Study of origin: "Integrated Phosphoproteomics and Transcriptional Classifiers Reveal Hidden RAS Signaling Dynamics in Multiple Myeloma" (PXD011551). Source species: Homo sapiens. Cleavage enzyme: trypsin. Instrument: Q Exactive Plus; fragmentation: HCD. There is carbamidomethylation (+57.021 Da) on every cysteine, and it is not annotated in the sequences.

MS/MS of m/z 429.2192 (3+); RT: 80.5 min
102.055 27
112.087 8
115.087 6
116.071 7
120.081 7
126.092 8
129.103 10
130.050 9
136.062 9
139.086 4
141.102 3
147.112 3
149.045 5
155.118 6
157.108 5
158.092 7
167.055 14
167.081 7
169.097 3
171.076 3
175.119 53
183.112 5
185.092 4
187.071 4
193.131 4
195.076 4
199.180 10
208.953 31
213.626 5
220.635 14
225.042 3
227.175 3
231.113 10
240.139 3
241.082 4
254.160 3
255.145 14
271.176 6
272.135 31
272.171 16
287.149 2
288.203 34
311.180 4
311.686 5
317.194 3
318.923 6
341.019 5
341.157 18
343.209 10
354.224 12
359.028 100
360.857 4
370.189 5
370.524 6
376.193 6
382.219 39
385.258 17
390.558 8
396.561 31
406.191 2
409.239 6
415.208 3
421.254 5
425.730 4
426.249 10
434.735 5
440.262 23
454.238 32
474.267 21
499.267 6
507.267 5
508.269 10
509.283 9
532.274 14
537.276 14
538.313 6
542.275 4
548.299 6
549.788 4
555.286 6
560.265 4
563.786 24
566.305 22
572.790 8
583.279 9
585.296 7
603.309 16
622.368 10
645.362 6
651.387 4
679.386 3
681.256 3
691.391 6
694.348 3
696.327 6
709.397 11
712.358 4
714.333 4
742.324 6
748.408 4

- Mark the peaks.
  175.119 y1, 272.171 y2, 343.209 y3, 440.262 y4, 220.635 y4++, 254.160 b2, 311.180 b3, 382.219 b4, 240.139 b5++, 566.305 b6, 679.386 b7, 157.108 y1-H2O, 158.092 y1-NH3, 255.145 y2-NH3, 509.283 y5-H3PO4, 622.368 y6-H3PO4, 311.686 y6-H3PO4++, 709.397 y7-H3PO4, 548.299 b6-H2O, 748.408 b8-H3PO4, 354.224 a4, 538.313 a6, 396.561 prec-H3PO4+++, 112.087 imm. R-NH3

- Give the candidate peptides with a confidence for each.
  RPGAPSLS[Phospho]PAPR
Est. probability: 99%